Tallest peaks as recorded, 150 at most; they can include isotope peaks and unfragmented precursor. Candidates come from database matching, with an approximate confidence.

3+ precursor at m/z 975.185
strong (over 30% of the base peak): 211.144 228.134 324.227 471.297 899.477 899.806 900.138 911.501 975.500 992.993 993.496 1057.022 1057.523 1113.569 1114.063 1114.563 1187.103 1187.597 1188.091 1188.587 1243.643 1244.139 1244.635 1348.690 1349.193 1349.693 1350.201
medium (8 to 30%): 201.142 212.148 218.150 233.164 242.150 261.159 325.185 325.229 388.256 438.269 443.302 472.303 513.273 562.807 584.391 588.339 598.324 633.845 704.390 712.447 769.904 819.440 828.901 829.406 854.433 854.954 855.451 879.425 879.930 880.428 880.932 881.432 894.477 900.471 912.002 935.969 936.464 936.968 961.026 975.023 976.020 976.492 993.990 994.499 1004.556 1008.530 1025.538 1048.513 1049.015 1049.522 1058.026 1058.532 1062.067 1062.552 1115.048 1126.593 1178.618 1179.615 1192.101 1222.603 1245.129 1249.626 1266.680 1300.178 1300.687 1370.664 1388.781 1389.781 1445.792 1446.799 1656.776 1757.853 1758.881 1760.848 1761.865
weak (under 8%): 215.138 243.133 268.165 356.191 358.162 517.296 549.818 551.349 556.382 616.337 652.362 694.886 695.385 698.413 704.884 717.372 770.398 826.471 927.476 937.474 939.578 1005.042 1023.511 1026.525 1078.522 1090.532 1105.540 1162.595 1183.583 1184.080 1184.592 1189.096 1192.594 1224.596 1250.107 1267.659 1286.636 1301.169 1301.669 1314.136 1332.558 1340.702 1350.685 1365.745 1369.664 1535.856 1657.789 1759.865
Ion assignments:
  218.150 y2
  228.134 b2
  242.150 internal GIA
  324.227 internal IPL
  325.185 b3
  325.229 internal IPL iso1
  356.191 internal LQN
  388.256 y4
  438.269 b4
  471.297 internal PLLF
  472.303 internal PLLF iso1
  517.296 y5
  551.349 b5
  588.339 y6
  698.413 b6
  717.372 y7
  828.901 y15^2
  829.406 y15^2 iso1
  879.425 y16^2
  879.930 y16^2 iso1
  880.428 y16^2 iso2
  880.932 y16^2 iso3
  899.477 y24^3
  899.806 y24^3 iso1
  900.138 y24^3 iso2
  900.471 y24^3 iso3
  935.969 y17^2
  936.464 y17^2 iso1
  936.968 y17^2 iso2
  937.474 y17^2 iso3
  939.578 b8
  992.993 y18^2
  993.496 y18^2 iso1
  993.990 y18^2 iso2
  994.499 y18^2 iso3
  1048.513 y19-17^2
  1049.015 y19-17^2 iso1
  1049.522 y19-17^2 iso2
  1057.022 y19^2
  1057.523 y19^2 iso1
  1058.026 y19^2 iso2
  1058.532 y19^2 iso3
  1113.569 y20^2
  1114.063 y20^2 iso1
  1114.563 y20^2 iso2
  1187.103 y21^2
  1187.597 y21^2 iso1
  1188.091 y21^2 iso2
  1188.587 y21^2 iso3
  1222.603 y11
  1243.643 y22^2
  1244.139 y22^2 iso1
  1244.635 y22^2 iso2
  1245.129 y22^2 iso3
  1300.178 y23^2
  1300.687 y23^2 iso1
  1348.690 y24^2
  1349.193 y24^2 iso1
  1349.693 y24^2 iso2
  1350.201 y24^2 iso3
  1656.776 y15
  1657.789 y15 iso1
  1757.853 y16
Assignment: NIPLLFLQNITGFMVGREYEAEGIAK
Probability: 99%
PTMs: none | Elemental formula: C134H211N33O38S | Calculated mass: 2922.5314 Da | Protein match: Methylcrotonoyl-CoA carboxylase beta chain, mitochondrial (MCCC2, Q9HCC0) | Location: 395-420 | Stretches of unproven order: N1-I2, G12-V15, G16-Y19, G23-I24, A25-K26

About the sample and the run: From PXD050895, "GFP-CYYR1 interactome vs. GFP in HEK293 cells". Species sampled: Homo sapiens. Sample conditions: strain: HEK293; material: cell lysate; extract: GFP-Trap affinity pull-down. Enzymatic digestion was performed using trypsin. The instrument was Q Exactive HF-X, and the fragmentation method was HCD.